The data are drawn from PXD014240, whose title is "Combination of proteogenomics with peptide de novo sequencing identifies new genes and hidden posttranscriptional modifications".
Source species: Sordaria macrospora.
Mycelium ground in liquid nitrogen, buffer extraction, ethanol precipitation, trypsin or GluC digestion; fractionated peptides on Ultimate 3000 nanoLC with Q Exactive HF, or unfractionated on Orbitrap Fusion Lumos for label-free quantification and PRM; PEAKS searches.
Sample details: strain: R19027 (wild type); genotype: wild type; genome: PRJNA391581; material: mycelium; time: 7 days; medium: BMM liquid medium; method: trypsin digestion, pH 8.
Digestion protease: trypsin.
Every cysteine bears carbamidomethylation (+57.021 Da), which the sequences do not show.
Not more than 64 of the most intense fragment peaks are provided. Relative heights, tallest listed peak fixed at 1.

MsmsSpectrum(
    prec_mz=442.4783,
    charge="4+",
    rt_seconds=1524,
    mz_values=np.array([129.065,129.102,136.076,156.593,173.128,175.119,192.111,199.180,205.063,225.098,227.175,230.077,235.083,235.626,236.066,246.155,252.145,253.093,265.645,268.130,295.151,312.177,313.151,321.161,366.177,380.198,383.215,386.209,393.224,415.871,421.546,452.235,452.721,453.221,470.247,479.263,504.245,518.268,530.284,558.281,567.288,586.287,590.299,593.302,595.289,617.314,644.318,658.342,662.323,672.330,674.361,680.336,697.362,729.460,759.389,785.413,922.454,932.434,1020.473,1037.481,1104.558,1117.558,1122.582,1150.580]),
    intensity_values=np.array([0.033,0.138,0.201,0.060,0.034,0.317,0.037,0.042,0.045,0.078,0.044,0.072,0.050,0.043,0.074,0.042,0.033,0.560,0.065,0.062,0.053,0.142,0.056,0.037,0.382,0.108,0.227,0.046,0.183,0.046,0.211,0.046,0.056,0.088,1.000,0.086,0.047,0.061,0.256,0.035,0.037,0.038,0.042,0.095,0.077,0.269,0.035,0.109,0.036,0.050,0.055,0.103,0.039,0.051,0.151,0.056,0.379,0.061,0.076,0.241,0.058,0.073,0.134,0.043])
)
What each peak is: 175.119 is y1 +R | 312.177 is y2 +H | 156.593 is y2^2 | 383.215 is y3 +A | 192.111 is y3^2 | 470.247 is y4 +S | 235.626 is y4^2 | 617.314 is y5 +F | 253.093 is b2 +DH | 366.177 is b3 +I | 479.263 is b4 +L | 593.302 is b5 +N | 680.336 is b6 +S | 1150.580 is b10 | 295.151 is y2-NH3 | 452.235 is y4-H2O | 453.221 is y4-NH3 | 235.083 is b2-H2O | 662.323 is b6-H2O | 1020.473 is b9-NH3 | 567.288 is b10-NH3^2 | 225.098 is a2 | 1122.582 is a10 | 199.180 is int IL-CO | 227.175 is int IL | 230.077 is int DN
Peptide: DHILNSKDNLFSAHR
Assignment confidence: confident
Mods: none
Monoisotopic mass: 1765.8860 Da
Bond coverage: 10 of 14
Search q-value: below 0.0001
Protein: SLY1 protein (SMACR_07829, A0A8S8ZNL5)
Location: 238-252
Stretches of unproven order: D1-H2, K7-L10
Looks chimeric with: M(ox)GSLYTQHFAR (3+), giving 205.063 is b2 | 246.155 is y2 | 393.224 is y3 | 530.284 is y4 | 658.342 is y5 | 759.389 is y6 | 922.454 is y7